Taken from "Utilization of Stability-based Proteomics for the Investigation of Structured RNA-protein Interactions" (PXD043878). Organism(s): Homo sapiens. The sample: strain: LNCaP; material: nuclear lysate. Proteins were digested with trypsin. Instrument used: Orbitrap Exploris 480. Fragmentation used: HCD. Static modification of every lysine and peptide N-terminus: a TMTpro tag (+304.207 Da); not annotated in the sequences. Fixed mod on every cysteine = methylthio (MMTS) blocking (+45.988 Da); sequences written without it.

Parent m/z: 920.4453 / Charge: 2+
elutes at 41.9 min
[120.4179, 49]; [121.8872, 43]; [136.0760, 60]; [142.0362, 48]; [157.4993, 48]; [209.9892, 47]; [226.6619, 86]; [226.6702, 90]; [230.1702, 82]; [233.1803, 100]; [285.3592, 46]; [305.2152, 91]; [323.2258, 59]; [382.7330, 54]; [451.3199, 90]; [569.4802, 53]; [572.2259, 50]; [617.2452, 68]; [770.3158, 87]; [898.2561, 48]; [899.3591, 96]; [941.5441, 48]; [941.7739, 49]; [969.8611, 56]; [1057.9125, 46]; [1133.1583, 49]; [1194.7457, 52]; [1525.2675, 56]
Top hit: SNCDEPMYVK
Conf.: 0.70
Observed mass: 1838.876 Da
Labelled peaks: {"b5": 899.3591, "cleaved tag": 305.2152, "y1": 451.3199, "b4": 770.3158, "imm Y": 136.0760, "y5": 941.5441}